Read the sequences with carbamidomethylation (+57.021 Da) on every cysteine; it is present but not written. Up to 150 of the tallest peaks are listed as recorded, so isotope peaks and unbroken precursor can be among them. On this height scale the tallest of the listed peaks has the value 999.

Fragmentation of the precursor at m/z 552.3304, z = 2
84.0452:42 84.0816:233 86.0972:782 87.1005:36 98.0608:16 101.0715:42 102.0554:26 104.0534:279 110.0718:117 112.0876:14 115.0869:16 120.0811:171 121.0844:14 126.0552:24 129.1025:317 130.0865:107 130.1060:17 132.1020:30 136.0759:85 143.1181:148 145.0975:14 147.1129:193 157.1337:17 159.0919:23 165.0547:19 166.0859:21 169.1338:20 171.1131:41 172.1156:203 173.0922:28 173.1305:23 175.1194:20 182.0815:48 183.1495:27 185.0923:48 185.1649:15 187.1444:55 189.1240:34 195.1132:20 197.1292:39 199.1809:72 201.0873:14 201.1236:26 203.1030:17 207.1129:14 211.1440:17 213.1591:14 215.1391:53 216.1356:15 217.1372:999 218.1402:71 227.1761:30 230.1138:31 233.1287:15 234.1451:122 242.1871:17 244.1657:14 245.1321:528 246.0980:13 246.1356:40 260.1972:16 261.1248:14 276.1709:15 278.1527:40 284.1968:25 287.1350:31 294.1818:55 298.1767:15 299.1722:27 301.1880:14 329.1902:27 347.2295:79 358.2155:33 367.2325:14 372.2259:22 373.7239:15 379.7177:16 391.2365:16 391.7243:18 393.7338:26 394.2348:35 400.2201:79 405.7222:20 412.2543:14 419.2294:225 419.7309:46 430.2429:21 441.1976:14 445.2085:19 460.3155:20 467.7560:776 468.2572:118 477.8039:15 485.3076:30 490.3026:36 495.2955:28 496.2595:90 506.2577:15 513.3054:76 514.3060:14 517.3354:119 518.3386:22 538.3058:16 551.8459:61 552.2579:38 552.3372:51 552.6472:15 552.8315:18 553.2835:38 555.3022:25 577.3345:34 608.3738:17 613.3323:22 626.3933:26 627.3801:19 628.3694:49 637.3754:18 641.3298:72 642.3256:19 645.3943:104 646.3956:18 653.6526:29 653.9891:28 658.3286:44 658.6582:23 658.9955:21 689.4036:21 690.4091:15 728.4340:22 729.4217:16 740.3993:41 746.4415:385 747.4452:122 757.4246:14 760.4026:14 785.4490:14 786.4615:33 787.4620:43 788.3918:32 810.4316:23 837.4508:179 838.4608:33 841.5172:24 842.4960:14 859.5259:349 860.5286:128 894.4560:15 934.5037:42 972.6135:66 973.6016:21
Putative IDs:
* MLITQGLISK, very strong
Calculated mass: 1102.6420 Da | Backbone bonds with an ion: 9 of 9 | Observed mass: 1102.646 Da | Order taken from the database: none
Peak labels: 84.0452 (imm Q-NH3); 84.0816 (imm K-NH3); 86.0972 (imm L/I); 87.1005 (imm L/I iso1); 101.0715 (imm Q); 104.0534 (imm M); 129.1025 (y_1-H2O+); 130.0865 (y_1-NH3+); 130.1060 (y_1-H2O+ iso1); 143.1181 (internal-GL-CO); 147.1129 (y_1+); 171.1131 (internal-GL); 173.1305 (internal-IS-CO); 187.1444 (internal-IT-CO); 197.1292 (internal-IT-H2O); 199.1809 (internal-LI-CO); 201.1236 (internal-IS); 215.1391 (internal-IT); 216.1356 (y_2-H2O+); 217.1372 (a_2+); 218.1402 (a_2+ iso1); 227.1761 (internal-LI); 230.1138 (internal-TQ); 234.1451 (y_2+); 245.1321 (b_2+); 246.1356 (b_2+ iso1); 284.1968 (internal-GLI); 287.1350 (internal-TQG); 299.1722 (internal-QGL); 347.2295 (y_3+); 358.2155 (b_3+); 373.7239 (y_7++); 400.2201 (internal-ITQG); 412.2543 (internal-QGLI); 460.3155 (y_4+); 477.8039 (y_9-H2O++); 517.3354 (y_5+); 518.3386 (y_5+ iso1); 627.3801 (y_6-H2O+); 628.3694 (y_6-NH3+); 645.3943 (y_6+); 646.3956 (y_6+ iso1); 728.4340 (y_7-H2O+); 729.4217 (y_7-NH3+); 740.3993 (b_7-NH3+); 746.4415 (y_7+); 747.4452 (y_7+ iso1); 757.4246 (b_7+); 841.5172 (y_8-H2O+); 842.4960 (y_8-NH3+); 859.5259 (y_8+); 860.5286 (y_8+ iso1); 972.6135 (y_9+)

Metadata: Material from Homo sapiens was analysed. Acquired with HCD fragmentation.